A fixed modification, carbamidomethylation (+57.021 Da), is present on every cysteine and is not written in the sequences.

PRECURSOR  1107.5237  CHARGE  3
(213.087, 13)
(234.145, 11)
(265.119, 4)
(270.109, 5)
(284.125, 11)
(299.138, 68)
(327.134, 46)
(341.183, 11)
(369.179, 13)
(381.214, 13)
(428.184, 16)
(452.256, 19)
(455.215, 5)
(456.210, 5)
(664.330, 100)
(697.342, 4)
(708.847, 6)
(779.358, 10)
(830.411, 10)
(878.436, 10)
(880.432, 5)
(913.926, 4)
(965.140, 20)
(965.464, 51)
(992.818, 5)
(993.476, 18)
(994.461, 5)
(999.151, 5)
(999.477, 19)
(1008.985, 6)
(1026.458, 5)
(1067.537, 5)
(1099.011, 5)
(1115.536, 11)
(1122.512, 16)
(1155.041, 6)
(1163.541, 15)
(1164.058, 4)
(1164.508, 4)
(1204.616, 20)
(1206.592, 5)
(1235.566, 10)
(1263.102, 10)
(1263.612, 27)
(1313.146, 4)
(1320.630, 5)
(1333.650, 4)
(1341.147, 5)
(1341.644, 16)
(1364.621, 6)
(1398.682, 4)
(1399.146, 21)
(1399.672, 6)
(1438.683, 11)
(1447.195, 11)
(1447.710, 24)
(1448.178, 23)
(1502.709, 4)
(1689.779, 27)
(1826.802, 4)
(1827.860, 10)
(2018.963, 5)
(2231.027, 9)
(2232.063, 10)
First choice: YYTPNGVSIQ(deam)AEGIHPDIEIEDVDPDAFSK, 70%; alternatively YYTPN(deam)GVSIQAEGIHPDIEIEDVDPDAFSK, 25%
The fragments leave the site open.
Species: Bdellovibrio bacteriovorus
Ion assignments, assuming the first: {"234.145": "y2", "381.214": "y3", "452.256": "y4", "664.330": "y6", "779.358": "y7", "878.436": "y8", "1122.512": "y10", "1235.566": "y11", "1364.621": "y12", "1689.779": "y15", "913.926": "y16^2+", "1099.011": "y20^2+", "1163.541": "y21^2+", "1263.612": "y23^2+", "1313.146": "y24^2+", "1341.644": "y25^2+", "1398.682": "y26^2+", "1447.195": "y27^2+", "327.134": "b2", "428.184": "b3", "1155.041": "y21-NH3^2+", "1438.683": "y27-NH3^2+", "1826.802": "b17-NH3", "1263.102": "b23-NH3^2+", "299.138": "a2", "213.087": "internal PD", "265.119": "internal YT", "284.125": "internal PDA", "455.215": "internal PDIE", "697.342": "internal PDIEIE"}

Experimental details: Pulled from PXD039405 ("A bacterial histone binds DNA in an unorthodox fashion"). Conditions of this sample: organism: Bdellovibrio bacteriovorus; material: cells; extract: whole cell extract; method: Q Exactive, HCD, 120 min gradient. Digestion was done with trypsin. Method used for fragmentation: HCD.